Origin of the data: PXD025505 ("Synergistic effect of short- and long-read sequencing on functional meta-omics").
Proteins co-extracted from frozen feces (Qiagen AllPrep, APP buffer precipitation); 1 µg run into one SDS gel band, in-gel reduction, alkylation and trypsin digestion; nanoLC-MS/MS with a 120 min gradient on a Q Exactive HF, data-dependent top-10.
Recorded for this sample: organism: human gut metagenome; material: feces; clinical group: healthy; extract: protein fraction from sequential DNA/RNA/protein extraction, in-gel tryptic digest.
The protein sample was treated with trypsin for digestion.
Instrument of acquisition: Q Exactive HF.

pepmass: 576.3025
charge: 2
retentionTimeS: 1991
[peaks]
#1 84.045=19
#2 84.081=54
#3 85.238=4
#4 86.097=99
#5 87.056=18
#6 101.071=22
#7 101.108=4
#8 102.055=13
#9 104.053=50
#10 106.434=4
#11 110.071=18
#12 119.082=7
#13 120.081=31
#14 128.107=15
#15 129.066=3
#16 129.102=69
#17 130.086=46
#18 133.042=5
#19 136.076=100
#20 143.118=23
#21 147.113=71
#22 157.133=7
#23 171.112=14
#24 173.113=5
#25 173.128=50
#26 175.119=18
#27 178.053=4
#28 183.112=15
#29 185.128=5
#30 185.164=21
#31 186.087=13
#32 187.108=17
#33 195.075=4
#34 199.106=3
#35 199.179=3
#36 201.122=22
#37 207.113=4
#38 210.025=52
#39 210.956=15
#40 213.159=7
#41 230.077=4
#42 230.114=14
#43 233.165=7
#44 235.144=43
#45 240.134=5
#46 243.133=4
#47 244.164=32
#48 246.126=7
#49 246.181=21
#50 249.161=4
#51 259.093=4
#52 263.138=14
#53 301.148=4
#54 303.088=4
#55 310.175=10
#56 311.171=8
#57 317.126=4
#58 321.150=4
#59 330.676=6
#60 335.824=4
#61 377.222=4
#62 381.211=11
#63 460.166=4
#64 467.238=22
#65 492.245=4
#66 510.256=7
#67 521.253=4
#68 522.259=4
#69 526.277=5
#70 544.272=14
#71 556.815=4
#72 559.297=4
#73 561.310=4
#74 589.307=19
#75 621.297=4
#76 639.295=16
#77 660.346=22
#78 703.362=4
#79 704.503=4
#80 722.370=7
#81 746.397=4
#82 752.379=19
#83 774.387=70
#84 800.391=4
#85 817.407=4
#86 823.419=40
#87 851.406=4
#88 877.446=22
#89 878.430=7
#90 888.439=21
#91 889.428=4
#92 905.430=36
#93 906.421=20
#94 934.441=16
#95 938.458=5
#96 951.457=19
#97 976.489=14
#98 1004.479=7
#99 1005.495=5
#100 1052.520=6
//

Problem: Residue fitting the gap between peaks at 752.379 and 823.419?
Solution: Difference 71.040, in line with alanine (A) (residue mass 71.037).

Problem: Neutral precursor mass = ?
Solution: First m/z − 1.00728, then × 2: 1150.590 Da.

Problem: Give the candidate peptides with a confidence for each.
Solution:
- VTQALEEAYK (prob. 99%)

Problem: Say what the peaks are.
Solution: y1 (147.113) | y2 (310.175) | y3 (381.211) | y4 (510.256) | y5 (639.295) | y6 (752.379) | y7 (823.419) | y9 (1052.520) | b2 (201.122) | y1-H2O (129.102) | y1-NH3 (130.086) | y4-H2O (492.245) | y8-NH3 (934.441) | y8-H2O(2+) (467.238) | b2-H2O (183.112) | b3-H2O (311.171) | a2 (173.128) | int TQA (301.148) | imm E-H2O (84.045) | imm K-NH3 (84.081) | imm L/I (86.097) | imm Q (101.071) | imm K (101.108) | imm E (102.055) | imm Y (136.076)

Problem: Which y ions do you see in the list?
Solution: y1, y2, y3, y4, y5, y6, y7 and y9.

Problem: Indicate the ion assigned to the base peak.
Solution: At m/z 136.076 the ion is imm Y, which denotes the immonium ion of tyrosine.

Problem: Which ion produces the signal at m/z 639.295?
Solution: m/z 639.295 is assigned as y5, that is, the last 5 residues (EEAYK), charge 1+.